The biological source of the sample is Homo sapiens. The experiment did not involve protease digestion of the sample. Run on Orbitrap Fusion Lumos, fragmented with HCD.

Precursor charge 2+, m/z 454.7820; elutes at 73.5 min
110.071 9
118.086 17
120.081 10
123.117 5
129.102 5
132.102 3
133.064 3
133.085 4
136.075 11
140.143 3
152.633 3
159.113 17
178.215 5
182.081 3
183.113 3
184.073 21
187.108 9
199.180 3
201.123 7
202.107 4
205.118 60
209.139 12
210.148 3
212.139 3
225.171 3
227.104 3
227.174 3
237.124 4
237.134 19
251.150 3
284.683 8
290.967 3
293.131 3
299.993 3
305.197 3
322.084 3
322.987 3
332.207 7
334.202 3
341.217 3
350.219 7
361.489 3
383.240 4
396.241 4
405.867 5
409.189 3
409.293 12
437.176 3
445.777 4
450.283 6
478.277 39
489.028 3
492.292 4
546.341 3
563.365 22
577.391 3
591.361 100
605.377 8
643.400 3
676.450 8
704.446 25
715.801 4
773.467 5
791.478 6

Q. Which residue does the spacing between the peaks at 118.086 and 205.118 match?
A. They sit 87.032 apart, and that matches serine (S) (residue mass 87.032).

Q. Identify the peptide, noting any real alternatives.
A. HVLGALLSV
P(correct): 99%
Other possibilities: none

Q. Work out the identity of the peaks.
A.
110.071 imm H
118.086 y1
183.113 int. LS-H2O
187.108 y2-H2O
199.180 int. LL-CO
201.123 int. LS
205.118 y2
209.139 a2
227.174 int. LL
237.134 b2
332.207 b3-H2O
341.217 int. VLGA
350.219 b3
396.241 b8 2+
445.777 prec-H2O 2+
450.283 a5
478.277 b5
563.365 a6
591.361 b6
676.450 a7
704.446 b7
773.467 b8-H2O
791.478 b8